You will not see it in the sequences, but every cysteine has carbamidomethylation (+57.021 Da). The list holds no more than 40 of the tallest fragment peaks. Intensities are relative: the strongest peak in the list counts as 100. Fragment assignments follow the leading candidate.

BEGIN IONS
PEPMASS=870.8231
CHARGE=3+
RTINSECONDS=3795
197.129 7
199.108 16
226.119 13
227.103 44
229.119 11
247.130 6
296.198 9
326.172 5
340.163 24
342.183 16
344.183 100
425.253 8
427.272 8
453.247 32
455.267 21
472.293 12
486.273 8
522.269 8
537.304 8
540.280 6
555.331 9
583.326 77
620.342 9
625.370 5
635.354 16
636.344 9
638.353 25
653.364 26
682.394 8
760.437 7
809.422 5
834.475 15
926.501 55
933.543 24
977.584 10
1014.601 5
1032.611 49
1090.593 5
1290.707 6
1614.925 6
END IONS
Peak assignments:
247.130	y(2) +EV
344.183	y(3) +P
926.501	y(8)
540.280	b(5)
653.364	b(6) +I
1290.707	b(12)
229.119	y(2)-H2O
326.172	y(3)-H2O
522.269	b(5)-H2O
635.354	b(6)-H2O
625.370	a(6)
296.198	int(PVV)
340.163	int(PQN)
342.183	int(PPF)
453.247	int(LPQN)
455.267	int(PPFL)
486.273	int(PFLQ)
537.304	int(PPLTQ)
583.326	int(PPFLQ)
638.353	int(PPLTQT)
Peptide: SLPQNIPPLTQTPVVVPPFLQPEV
Estimated probability: 0.90
Modifications: none
Molecular formula: C123H196N28O34
Calculated mass: 2609.4469 Da
Precursor mass error: +0.2 ppm
Explained intensity: 63%
Cleavages seen: 6 of 23
Protein match: Beta-casein (CSN2, P02666)
Position in protein: 84-107
Observed mass: 2609.447 Da

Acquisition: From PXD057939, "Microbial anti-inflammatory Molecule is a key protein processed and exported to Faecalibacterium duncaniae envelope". Organism of origin: Faecalibacterium duncaniae. The sample: strain: A2-165; medium: BHIS-GAC (brain heart infusion, yeast extract, glucose, acetate, cysteine); material: culture supernatant; extract: Oasis HLB solid-phase extraction, 10 kDa filtrate (peptides); time: 25 h (late stationary phase). The peptides under study were measured in the absence of a protease digestion step. The mass spectrometer used was Orbitrap Fusion Lumos, with HCD as the fragmentation method.